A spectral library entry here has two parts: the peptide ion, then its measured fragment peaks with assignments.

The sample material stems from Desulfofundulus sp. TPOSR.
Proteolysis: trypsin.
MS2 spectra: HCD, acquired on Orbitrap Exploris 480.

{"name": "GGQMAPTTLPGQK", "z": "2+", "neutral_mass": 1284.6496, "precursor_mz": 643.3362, "mz_array": [1043.560, 912.519, 841.481, 824.460, 823.474, 744.427, 695.372, 577.308, 542.332, 445.188, 429.247, 428.162, 427.178, 421.245, 417.196, 413.239, 412.223, 411.237, 400.167, 374.150, 371.141, 369.188, 352.163, 334.156, 317.128, 314.152, 298.152, 283.140, 281.125, 269.126, 260.107, 243.109, 215.115, 203.086, 186.088, 132.077, 129.103, 129.066, 115.051, 101.071], "intensity_array": [107, 258, 999, 22, 29, 40, 24, 18, 52, 126, 565, 73, 29, 59, 28, 27, 23, 21, 85, 69, 36, 90, 95, 58, 27, 70, 48, 35, 33, 91, 21, 318, 27, 32, 43, 45, 31, 24, 64, 156], "ion": ["y10", "y9", "y8", "y8-NH3", "y8-H2O", "y7", "", "y11-H2O²⁺", "y5", "b5", "y4", "b5-NH3", "b5-H2O", "y8²⁺", "a5", "internal-PTTL", "y4-NH3", "y4-H2O", "", "b4", "", "", "", "", "internal-GQM", "", "", "internal-PGQ", "", "", "internal-QM", "b3", "a3", "internal-MA", "internal-GQ", "", "y1-H2O", "", "b2", "imm. Q"]}
Est. probability: 0.99

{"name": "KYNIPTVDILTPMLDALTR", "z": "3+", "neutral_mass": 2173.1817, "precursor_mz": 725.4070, "mz_array": [1258.708, 1240.698, 1157.660, 1130.629, 1112.624, 1044.578, 1017.545, 973.513, 931.493, 916.496, 899.472, 819.445, 816.465, 740.416, 719.401, 717.397, 688.401, 639.372, 630.358, 629.859, 621.357, 575.317, 526.290, 522.792, 519.294, 509.276, 502.267, 498.295, 491.301, 466.252, 460.290, 458.751, 413.204, 229.100, 201.105, 199.109, 175.120, 153.103, 129.103, 101.836], "intensity_array": [71, 27, 92, 82, 37, 318, 267, 51, 405, 999, 26, 212, 50, 34, 56, 37, 255, 41, 54, 51, 32, 154, 80, 46, 233, 112, 55, 28, 56, 50, 141, 375, 159, 66, 75, 30, 29, 39, 80, 35], "ion": ["b11", "b11-H2O", "b10", "y10", "y10-H2O", "b9", "y9", "", "b8", "y8", "y8-NH3", "y7", "b7", "", "precursor-H2O³⁺", "b6", "y6", "internal-PTVDIL", "b11²⁺ isotope", "b11²⁺", "", "y5", "internal-PTVDI", "b9²⁺", "b4", "y9²⁺", "b4-NH3", "", "a4", "b8²⁺", "y4", "y8²⁺", "internal-PTVD", "internal-PM", "internal-PM-CO", "internal-PT", "y1", "", "", ""]}
Est. probability: 0.99